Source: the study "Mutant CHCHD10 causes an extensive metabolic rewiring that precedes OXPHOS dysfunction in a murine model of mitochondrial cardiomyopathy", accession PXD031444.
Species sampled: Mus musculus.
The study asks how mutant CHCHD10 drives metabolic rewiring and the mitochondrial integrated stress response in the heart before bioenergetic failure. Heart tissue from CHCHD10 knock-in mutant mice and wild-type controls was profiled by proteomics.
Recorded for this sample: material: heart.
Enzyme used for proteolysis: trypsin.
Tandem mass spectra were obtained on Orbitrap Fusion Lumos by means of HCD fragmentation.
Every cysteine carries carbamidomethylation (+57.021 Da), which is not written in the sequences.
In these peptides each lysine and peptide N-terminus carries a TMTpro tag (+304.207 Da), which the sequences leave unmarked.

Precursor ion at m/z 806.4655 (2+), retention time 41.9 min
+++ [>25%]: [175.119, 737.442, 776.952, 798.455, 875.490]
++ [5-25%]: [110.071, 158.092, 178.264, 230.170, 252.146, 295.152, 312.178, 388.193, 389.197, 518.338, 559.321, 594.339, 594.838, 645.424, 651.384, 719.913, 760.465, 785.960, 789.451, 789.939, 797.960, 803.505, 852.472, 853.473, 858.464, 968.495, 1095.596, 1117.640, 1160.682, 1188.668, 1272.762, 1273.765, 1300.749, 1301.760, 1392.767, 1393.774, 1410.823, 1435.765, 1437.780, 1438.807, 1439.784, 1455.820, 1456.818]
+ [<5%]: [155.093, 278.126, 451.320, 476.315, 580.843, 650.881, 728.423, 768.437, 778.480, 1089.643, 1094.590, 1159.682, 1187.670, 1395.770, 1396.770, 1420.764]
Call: GRLEDLGAALHR, very high, 99%
Modifications: only the fixed ones
Calculated monoisotopic mass: 1610.9177 Da
Share of listed intensity explained: 38%
Species: Mus musculus
What each peak is:
| m/z | ion |
|---|---|
| 175.119 | y1 |
| 312.178 | y2 |
| 737.442 | y7 |
| 852.472 | y8 |
| 1094.590 | y10 |
| 518.338 | b2 |
| 760.465 | b4 |
| 875.490 | b5 |
| 1187.670 | b9 |
| 594.339 | b9^2 |
| 1300.749 | b10 |
| 650.881 | b10^2 |
| 158.092 | y1-17 |
| 295.152 | y2-17 |
| 858.464 | b5-17 |
| 1159.682 | a9 |
| 1272.762 | a10 |
| 797.960 | precursor-17^2 |
| 110.071 | imm(H) |
| 594.838 | b9^2 isotope |